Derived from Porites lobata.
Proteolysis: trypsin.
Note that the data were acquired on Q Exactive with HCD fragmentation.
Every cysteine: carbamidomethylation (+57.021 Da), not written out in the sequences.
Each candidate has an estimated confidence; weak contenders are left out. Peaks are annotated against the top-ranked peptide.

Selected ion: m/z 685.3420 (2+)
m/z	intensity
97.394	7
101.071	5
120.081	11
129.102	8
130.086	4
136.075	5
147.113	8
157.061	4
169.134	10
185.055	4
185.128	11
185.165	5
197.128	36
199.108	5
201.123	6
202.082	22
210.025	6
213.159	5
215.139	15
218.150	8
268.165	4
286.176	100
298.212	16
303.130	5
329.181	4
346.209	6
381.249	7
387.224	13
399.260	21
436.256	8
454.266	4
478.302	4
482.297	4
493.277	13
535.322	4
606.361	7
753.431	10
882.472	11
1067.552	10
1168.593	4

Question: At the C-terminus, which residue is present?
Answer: Lysine (K).

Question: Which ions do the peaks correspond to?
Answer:
147.113: y1 +K
218.150: y2 +A
346.209: y3 +Q
493.277: y4 +F
606.361: y5 +L
753.431: y6 +F
882.472: y7 +E
1067.552: y9 +GQ
1168.593: y10 +T
202.082: b2 +SN
303.130: b3 +T
129.102: y1-H2O
130.086: y1-NH3
201.123: y2-NH3
329.181: y3-NH3
185.055: b2-NH3
101.071: Q immonium
120.081: F immonium

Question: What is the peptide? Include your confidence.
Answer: {"SNTGQEFLFQAK": 0.99}

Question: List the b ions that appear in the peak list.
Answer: b2 and b3.